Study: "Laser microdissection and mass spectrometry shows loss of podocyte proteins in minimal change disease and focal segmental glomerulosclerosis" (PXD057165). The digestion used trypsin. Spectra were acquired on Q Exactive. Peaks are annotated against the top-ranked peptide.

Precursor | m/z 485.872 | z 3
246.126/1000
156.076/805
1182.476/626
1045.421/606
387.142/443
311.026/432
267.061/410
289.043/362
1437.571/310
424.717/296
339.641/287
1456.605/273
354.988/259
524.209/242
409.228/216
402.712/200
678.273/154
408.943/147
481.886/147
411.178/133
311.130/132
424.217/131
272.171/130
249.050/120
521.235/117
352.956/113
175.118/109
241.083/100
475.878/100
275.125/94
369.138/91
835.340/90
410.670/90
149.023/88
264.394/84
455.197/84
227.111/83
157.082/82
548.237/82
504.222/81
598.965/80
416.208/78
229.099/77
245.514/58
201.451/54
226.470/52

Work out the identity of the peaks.
156.08 (y1) | 227.11 (y2) | 246.13 (a2) | 275.13 (int(HH)) | 311.13 (y5(2+)) | 339.64 (y6(2+)) | 387.14 (y3) | 411.18 (b3) | 548.24 (b4) | 678.27 (y6) | 835.34 (b7) | 1045.42 (y9) | 1182.48 (y10)

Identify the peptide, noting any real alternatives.
C(cam)LHHTEGPHC(cam)AH (high)

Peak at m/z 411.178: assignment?
Assignment for m/z 411.178: b3, i.e. the first 3 residues (CLH), charge 1+.

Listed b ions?
b3, b4 and b7.

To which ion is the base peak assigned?
That's a2 at m/z 246.126, in other words the first 2 residues (CL), charge 1+, minus CO.